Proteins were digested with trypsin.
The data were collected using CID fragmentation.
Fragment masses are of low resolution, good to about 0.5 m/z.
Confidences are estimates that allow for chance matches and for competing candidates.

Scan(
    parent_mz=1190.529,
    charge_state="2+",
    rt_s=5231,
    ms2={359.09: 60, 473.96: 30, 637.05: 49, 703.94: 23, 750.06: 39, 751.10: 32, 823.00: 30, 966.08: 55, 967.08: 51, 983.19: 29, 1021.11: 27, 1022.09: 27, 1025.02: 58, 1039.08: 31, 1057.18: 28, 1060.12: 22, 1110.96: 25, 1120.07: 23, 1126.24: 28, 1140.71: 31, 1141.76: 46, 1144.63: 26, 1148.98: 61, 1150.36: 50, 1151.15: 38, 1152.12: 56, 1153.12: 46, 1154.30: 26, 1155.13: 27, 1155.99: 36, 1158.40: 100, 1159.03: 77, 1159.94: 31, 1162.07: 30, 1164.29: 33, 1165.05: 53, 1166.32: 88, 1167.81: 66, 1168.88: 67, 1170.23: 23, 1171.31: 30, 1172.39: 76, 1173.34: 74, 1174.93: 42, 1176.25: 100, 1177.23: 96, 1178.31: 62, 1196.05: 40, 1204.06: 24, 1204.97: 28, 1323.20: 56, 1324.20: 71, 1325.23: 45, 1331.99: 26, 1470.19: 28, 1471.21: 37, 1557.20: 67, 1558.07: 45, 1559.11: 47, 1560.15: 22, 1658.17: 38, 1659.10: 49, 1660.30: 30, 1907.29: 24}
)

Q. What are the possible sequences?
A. ESDWGFTSFM[+15.9949]PLSELYDPSR
Chance of being right: 0.99

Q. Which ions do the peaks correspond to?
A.
359.09	y3
473.96	y4
637.05	y5
750.06	y6
966.08	y8
1176.25	y10
1323.20	y11
1025.02	y17 2+
1126.24	y19 2+
823.00	b7
1057.18	b9
1204.06	b10
703.94	b6-H2O
1039.08	b9-H2O

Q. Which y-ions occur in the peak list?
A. y3, y4, y5, y6, y8, y10, y11, y17 and y19.

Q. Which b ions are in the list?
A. b7, b9 and b10.

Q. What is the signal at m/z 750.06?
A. For m/z 750.06, the assignment is y6: the last 6 residues (LYDPSR), charge 1+.